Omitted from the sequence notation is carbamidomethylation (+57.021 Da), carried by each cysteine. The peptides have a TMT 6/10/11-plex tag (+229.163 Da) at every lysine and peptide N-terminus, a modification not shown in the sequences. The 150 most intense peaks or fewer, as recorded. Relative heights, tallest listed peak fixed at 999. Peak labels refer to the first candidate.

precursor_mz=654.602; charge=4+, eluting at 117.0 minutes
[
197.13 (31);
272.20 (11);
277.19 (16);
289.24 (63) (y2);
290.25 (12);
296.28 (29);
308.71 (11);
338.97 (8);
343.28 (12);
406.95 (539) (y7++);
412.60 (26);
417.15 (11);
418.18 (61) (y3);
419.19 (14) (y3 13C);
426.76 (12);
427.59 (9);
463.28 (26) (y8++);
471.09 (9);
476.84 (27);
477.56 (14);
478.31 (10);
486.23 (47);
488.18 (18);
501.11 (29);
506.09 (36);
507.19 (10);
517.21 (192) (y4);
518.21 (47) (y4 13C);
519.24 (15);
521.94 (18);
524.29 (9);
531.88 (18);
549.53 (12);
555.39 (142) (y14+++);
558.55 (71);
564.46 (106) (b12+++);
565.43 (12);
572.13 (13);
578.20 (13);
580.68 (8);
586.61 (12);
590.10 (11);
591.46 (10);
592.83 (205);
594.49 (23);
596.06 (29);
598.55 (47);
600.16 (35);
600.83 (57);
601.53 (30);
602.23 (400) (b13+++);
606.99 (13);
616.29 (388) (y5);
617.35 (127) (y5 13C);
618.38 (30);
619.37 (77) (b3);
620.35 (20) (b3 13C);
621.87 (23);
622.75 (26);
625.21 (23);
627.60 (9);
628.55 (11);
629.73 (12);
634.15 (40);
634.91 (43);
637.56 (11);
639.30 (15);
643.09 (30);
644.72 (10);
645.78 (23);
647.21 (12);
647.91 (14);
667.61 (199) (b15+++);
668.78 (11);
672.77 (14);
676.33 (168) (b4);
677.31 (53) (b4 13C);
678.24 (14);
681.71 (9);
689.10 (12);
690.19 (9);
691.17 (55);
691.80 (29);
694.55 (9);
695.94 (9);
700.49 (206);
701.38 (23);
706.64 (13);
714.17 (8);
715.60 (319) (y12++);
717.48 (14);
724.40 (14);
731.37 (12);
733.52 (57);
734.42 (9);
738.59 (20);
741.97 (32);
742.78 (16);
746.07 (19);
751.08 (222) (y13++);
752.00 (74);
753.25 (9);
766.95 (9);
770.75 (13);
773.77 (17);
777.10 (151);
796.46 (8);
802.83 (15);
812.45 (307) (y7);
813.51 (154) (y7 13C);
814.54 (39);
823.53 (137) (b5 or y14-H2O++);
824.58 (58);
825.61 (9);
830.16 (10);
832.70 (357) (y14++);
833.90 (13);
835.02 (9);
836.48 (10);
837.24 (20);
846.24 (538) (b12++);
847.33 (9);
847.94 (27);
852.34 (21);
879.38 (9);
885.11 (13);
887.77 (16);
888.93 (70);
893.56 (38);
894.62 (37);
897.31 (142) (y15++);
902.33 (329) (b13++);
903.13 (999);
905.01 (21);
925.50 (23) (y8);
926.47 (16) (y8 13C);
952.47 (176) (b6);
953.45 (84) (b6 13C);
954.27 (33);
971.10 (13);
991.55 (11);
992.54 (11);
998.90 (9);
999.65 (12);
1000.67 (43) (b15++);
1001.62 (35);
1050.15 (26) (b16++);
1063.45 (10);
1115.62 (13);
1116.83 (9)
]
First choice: LYLGFEYATEHHLPVVVENR
Conf.: firm, 99%
Mods: only the fixed ones
Chemical formula: C119[13C]4H184N29[15N]O33
Monoisotopic mass: 2614.3747 Da
Share of listed intensity explained: 59%
Backbone bonds with an ion: 12 of 19
Stretches of unproven order: L1-L3, T9-H12, P14-V15, N19-R20

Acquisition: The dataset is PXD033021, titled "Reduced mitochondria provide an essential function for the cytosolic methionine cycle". Source organism: Paratrimastix pyriformis. Peptides were generated by digestion with trypsin. Mass spectrometer: Orbitrap Fusion. Fragmentation method: CID. Expect fragment mass errors of up to 0.5 m/z.